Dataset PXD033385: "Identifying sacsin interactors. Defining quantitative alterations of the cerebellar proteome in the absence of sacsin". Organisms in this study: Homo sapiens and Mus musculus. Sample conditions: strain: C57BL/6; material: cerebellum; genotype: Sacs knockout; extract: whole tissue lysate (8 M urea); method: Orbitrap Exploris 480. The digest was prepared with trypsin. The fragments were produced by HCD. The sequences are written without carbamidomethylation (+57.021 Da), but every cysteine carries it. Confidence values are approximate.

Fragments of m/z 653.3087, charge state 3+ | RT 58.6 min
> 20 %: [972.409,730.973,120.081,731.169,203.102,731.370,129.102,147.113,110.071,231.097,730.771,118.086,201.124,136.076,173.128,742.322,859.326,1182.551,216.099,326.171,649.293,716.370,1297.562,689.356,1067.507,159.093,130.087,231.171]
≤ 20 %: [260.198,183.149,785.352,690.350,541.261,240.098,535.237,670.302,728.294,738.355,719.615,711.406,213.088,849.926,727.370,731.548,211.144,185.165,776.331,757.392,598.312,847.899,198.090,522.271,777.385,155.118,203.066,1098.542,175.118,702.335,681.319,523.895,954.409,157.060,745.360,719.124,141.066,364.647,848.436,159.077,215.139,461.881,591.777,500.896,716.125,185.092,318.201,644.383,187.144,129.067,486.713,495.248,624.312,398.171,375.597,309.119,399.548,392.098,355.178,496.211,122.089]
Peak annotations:
y_1 +V: 118.086
y_2 +L: 231.171
y_3 +S: 318.201
b_2 +TE: 231.097
b_7: 728.294
b_7^2+: 364.647
b_8 +M: 859.326
b_9 +L: 972.409
b_9^2+: 486.713
b_10^2+ +P: 535.237
b_11 +L: 1182.551
b_11^2+: 591.777
b_12 +D: 1297.562
b_12^2+: 649.293
b_15^2+ +SQG: 785.352
b_2-H2O: 213.088
b_9-H2O: 954.409
b_15-H2O^2+: 776.331
a_2: 203.102
internal-GAS-H2O: 198.090
internal-GAS: 216.099
internal-PLD: 326.171
internal-PLDSQ: 541.261
imm(H): 110.071
Top hit: TEDSSAHMLPLDSQGASLV
Estimated confidence: 99%
Chemical formula: C81H132N22O32S
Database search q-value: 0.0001
Species: Mus musculus
Precursor neutral mass: 1956.904 Da